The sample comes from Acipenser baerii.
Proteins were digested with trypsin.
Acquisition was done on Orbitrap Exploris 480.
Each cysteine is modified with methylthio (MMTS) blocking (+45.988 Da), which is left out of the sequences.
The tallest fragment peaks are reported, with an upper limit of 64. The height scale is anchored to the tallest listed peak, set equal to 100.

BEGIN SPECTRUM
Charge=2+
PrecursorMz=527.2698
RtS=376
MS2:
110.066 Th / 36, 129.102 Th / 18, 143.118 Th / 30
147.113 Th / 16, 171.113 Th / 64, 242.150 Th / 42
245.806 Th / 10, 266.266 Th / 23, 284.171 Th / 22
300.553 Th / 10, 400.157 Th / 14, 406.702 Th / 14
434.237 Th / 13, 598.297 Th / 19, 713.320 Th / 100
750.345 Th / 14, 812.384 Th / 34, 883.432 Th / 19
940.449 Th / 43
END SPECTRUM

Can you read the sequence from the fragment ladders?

The precursor appears at m/z 527.2698 with charge 2+; its neutral mass is 1052.525 Da.

The y ladder begins at 19.018 (water plus a proton) and is read from the C-terminus:
y1 147.113: +128.095 = K
y2 284.171: +137.058 = H
y? 598.297: +314.126 = perhaps Q + W (order unknown)
y? 713.320: +115.023 = D
y? 812.384: +99.064 = V
y? 883.432: +71.048 = A
y? 940.449: +57.017 = G
Difference between MH+ and the last y ion: 113.08 = L/I

Here is the b series, read from the N-terminus and starting from a proton (1.007):
b2 171.113: +170.106 = perhaps A + V, or G + L/I (order unknown)
b3 242.150: +71.037 = A

So far the sequence reads LGAVD<314.126>HK, with masses in place of the unread parts. I and L are not distinguished.

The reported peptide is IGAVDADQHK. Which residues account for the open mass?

314.126: ADQ, 314.123 by calculation
The peptide's calculated mass is 1052.525 Da.

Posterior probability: 99%
Peaks accounted for:
147.113  y1
284.171  y2
598.297  y5
713.320  y6
812.384  y7
406.702  y7 2+
883.432  y8
940.449  y9
171.113  b2
242.150  b3
129.102  y1-H2O
143.118  a2